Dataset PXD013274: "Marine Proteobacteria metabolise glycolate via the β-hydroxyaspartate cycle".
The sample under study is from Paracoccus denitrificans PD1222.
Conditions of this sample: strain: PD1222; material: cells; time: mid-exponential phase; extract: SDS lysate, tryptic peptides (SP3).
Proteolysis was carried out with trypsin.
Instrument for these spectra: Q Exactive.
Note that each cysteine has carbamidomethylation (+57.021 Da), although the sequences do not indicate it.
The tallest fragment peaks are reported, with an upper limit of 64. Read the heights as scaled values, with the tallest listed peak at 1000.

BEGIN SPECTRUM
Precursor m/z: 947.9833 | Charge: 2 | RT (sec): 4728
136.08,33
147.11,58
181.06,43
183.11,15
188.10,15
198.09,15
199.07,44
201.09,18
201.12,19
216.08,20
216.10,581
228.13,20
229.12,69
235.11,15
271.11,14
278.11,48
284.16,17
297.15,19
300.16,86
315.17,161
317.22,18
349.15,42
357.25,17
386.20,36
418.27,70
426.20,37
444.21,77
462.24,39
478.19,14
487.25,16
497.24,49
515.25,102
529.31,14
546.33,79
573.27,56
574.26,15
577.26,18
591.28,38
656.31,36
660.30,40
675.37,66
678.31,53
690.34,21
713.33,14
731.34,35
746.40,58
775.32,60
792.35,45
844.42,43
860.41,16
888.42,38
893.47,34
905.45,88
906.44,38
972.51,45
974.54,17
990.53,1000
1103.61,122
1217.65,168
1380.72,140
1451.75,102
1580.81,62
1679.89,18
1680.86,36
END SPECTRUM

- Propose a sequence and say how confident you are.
  SQVEAYNIPFAEQTGIK
Certainty: very strong

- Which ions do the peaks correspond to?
  990.53 y9; 216.10 b2; 1217.65 y11; 315.17 b3; 1380.72 y12; 1103.61 y10; 1451.75 y13; 515.25 b5; 905.45 b8; 300.16 int. VEA; 546.33 y5; 444.21 b4; 418.27 y4; 229.12 int. VE; 675.37 y6; 1580.81 y14; 775.32 b7-NH3; 746.40 y7; 147.11 y1; 573.27 int. PFAEQ; 678.31 b6; 497.24 b5-H2O; 278.11 int. YN; 792.35 b7; 972.51 y9-H2O; 199.07 b2-NH3; 349.15 int. AYN; 660.30 b6-H2O; 462.24 int. AYNI; 888.42 b8-NH3; 426.20 b4-H2O; 893.47 y8; 136.08 Y immonium; 228.13 int. QV; 201.12 int. VE-CO; 297.15 b3-H2O; 317.22 y3; 201.09 int. EA; 487.25 y9-NH3++; 188.10 a2; 198.09 b2-H2O; 235.11 int. AY; 478.19 int. EAYN; 529.31 y5-NH3